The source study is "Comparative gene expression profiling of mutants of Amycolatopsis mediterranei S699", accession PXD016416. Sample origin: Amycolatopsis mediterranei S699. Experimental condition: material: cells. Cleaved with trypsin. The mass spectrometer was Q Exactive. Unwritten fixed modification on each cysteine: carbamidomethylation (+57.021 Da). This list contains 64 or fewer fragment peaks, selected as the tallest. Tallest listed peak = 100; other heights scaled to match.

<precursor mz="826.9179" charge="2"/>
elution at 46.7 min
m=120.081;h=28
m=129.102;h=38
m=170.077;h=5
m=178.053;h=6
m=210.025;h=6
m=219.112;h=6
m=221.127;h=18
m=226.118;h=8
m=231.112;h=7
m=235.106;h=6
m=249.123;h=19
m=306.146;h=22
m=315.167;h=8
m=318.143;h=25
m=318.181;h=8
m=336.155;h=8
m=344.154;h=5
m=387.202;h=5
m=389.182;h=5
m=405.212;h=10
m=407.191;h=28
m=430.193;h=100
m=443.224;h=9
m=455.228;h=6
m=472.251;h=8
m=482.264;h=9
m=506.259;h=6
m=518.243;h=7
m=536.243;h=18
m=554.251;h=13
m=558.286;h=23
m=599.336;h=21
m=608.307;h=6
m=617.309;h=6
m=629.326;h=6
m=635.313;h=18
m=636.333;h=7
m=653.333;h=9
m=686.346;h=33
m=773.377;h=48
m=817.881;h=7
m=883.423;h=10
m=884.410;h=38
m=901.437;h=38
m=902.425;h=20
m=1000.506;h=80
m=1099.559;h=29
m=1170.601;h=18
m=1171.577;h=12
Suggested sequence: FTSFAVVQSGAKPGAGE
Confidence in the match: 99%
Modifications: none; Chemical formula: C74H113N19O24; Calculated mass: 1651.8206 Da; Precursor error: +0.4 ppm; Intensity explained: 74%; Cleavages seen: 10 of 16; Neutral mass: 1651.821 Da; Peptide ends: one end was not made by the enzyme; Residues whose order the peaks leave open: F1-T2, A5-V6, P13-E17
Ion assignments:
120.08 imm F
219.11 internal-FA
221.13 a2
226.12 internal-PGA
231.11 b2-H2O
235.11 internal-SF
249.12 b2
306.15 internal-SFA
315.17 internal-VQS
318.14 b3-H2O
318.18 internal-FAV
336.16 b3
344.15 internal-QSGA
405.21 internal-SFAV
407.19 internal-TSFA
430.19 y5
536.24 b5-H2O
558.29 y6
629.33 y7
635.31 b6-H2O
653.33 b6
686.35 y8
773.38 y9
883.42 y10-H2O
884.41 y10-NH3
901.44 y10
1000.51 y11
1170.60 y13